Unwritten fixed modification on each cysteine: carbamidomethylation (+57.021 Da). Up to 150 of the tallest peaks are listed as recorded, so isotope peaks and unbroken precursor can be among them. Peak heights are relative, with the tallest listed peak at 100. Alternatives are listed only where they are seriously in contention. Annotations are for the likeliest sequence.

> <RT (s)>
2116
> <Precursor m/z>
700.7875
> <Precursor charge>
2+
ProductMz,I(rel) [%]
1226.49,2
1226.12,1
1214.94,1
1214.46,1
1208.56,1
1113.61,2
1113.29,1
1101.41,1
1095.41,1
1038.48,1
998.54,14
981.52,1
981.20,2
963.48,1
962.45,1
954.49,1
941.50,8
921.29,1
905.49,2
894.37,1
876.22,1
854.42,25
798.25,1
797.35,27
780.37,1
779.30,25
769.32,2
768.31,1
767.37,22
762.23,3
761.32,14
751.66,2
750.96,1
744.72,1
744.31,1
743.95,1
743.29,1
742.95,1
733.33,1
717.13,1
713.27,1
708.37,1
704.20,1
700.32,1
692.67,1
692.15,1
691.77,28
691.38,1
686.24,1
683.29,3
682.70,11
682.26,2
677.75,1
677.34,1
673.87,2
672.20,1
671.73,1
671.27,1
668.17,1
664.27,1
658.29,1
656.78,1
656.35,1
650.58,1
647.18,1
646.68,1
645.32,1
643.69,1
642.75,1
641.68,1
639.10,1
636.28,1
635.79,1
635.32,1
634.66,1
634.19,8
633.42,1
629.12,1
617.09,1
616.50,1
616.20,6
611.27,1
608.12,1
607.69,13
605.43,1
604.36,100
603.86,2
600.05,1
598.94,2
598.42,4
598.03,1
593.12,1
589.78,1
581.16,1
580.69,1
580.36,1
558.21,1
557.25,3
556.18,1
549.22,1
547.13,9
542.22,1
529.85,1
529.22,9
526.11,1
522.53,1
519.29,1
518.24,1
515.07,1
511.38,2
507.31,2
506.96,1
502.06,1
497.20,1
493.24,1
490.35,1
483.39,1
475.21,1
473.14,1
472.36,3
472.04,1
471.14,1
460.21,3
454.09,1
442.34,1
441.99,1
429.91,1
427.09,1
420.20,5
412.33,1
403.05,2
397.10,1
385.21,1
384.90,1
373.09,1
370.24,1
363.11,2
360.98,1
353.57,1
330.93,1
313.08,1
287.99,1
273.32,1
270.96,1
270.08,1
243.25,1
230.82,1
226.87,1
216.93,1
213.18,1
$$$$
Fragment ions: 420.20 y4, 507.31 y5, 604.36 y6, 767.37 y7, 854.42 y8, 941.50 y9, 998.54 y10, 1113.61 y11, 557.25 y11^2, 607.69 y12^2, 403.05 b4, 460.21 b5, 547.13 b6, 634.19 b7, 797.35 b8, 529.22 b6-18, 616.20 b7-18, 779.30 b8-18, 691.77 parent-18^2, 605.43 y6+i, 768.31 y7+i, 780.37 b8-18+i, 798.25 b8+i
Peptide matches:
- GETDGSSYPSGGMR (0.99)
PTMs: none
Formula: C55H85N17O24S
Bond coverage: 9 of 13
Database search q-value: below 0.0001
Taxon: Prymnesium parvum
Precursor neutral mass: 1399.560 Da

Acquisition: In terms of species, the sample is from Prymnesium parvum. Recorded for this sample: strain: 12B1; material: lyophilized cell pellet; extract: tryptic peptides (urea/SDS lysate). The peptides result from digestion with trypsin. Mass spectrometer: Orbitrap Fusion. Fragmentation method: CID. Fragments were measured at unit resolution, so match them within 0.5 m/z.